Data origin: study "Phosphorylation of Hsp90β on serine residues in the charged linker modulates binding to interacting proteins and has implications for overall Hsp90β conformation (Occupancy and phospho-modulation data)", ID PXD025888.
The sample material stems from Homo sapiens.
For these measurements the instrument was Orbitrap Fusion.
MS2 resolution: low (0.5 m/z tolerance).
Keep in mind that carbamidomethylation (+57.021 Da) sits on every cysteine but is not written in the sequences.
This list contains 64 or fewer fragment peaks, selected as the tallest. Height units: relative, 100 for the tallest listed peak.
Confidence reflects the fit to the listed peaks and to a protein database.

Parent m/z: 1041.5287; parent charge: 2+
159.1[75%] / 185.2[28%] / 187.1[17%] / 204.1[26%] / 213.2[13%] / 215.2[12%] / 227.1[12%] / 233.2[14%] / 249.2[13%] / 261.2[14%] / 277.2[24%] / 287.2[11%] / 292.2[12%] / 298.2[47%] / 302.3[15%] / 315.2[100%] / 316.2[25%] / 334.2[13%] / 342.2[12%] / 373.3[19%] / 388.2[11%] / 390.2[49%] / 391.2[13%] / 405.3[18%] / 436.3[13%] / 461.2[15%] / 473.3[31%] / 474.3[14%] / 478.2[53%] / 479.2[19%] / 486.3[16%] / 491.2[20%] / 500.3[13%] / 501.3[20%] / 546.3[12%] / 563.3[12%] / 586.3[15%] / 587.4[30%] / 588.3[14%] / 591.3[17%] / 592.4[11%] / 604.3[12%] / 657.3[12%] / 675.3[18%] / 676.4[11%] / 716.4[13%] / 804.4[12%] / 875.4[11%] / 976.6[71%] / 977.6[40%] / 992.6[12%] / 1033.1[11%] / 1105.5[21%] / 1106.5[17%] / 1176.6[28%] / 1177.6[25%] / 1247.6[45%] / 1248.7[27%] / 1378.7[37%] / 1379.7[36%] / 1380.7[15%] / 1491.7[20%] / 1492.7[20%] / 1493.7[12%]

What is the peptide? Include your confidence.
1. WQYLLMAAEPYETIAFK[Label:13C(6)15N(2)] [0.99]

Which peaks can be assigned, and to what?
{"b2": 315.2, "y8": 976.6, "b3": 478.2, "b2-NH3": 298.2, "y11": 1247.6, "y12": 1378.7, "y12 isotope": 1379.7, "y5": 587.4, "y10": 1176.6, "y11 isotope": 1248.7, "y10 isotope": 1177.6, "y9": 1105.5, "y13": 1491.7, "y13 isotope": 1492.7, "y3": 373.3, "b3 isotope": 479.2, "b4": 591.3, "y4": 486.3, "b3-NH3": 461.2, "y2": 302.3, "y5 isotope": 588.3, "y6": 716.4, "a4": 563.3, "a2": 287.2}

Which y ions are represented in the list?
y2, y3, y4, y5, y6, y8, y9, y10, y11, y12 and y13.